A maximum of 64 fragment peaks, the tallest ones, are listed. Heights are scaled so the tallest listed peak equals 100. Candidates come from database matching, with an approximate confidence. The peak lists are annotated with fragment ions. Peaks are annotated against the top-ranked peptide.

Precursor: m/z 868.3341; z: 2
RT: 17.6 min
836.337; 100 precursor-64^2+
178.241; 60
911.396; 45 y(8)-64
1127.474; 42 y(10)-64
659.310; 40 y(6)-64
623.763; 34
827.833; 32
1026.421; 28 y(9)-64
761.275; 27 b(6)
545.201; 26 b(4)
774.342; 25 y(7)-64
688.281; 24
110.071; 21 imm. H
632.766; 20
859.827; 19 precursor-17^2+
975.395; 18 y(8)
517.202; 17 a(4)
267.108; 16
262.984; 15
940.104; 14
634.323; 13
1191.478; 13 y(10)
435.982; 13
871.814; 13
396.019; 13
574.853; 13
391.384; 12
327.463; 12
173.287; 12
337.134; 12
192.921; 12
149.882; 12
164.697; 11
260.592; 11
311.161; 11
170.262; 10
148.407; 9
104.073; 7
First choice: YDEHTDHDSEANM(ox)R, 60%; or anything else, 40%
Measured neutral mass: 1734.654 Da

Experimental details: Derived from Prevotella intermedia ATCC 25611 = DSM 20706. Sample details: strain: ATCC 25611. The peptides come from proteins digested with trypsin. Spectra were recorded on Orbitrap Fusion Lumos using HCD fragmentation.